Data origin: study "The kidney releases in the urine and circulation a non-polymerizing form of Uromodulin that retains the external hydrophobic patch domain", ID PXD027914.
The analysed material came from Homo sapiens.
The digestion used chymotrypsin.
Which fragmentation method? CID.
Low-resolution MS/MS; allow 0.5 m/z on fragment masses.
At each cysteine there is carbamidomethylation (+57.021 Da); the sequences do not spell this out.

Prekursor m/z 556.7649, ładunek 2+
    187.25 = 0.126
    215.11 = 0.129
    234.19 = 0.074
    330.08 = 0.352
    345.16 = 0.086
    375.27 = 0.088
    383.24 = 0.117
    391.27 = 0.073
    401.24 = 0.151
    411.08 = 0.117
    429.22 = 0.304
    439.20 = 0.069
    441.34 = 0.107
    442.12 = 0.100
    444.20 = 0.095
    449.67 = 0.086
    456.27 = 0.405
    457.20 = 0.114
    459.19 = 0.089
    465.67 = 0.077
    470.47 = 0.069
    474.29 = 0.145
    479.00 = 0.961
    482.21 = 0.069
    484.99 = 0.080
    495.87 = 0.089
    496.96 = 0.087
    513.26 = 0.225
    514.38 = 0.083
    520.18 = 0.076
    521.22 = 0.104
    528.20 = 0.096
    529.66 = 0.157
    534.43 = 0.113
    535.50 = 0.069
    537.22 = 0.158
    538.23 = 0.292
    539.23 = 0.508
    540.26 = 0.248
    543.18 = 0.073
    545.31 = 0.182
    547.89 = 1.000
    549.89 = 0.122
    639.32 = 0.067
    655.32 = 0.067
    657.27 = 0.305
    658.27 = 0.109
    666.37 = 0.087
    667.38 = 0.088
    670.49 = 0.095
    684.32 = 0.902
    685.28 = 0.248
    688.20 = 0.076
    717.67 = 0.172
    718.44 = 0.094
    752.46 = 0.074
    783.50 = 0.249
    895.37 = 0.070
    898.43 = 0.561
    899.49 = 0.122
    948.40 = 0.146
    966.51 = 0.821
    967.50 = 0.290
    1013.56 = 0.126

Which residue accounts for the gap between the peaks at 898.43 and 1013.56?
The difference is 115.13, which corresponds to aspartate (D), residue mass 115.03.

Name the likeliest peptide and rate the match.
VDDVEVHTAQ
Chance of being right: 0.99

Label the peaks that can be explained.
456.27  y4
684.32  y6
783.50  y7
898.43  y8
1013.56  y9
215.11  b2
330.08  b3
429.22  b4
657.27  b6
895.37  b8
966.51  b9
439.20  y4-NH3
666.37  y6-H2O
639.32  b6-H2O
948.40  b9-H2O
187.25  a2
401.24  a4
547.89  prec-H2O^2
457.20  y4 M+1
658.27  b6 M+1
685.28  y6 M+1
899.49  y8 M+1
967.50  b9 M+1

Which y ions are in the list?
y4, y6, y7, y8 and y9.

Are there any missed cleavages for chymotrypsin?
Zero.

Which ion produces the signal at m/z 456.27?
Peak m/z 456.27 -> y4: the last 4 residues (HTAQ), charge 1+.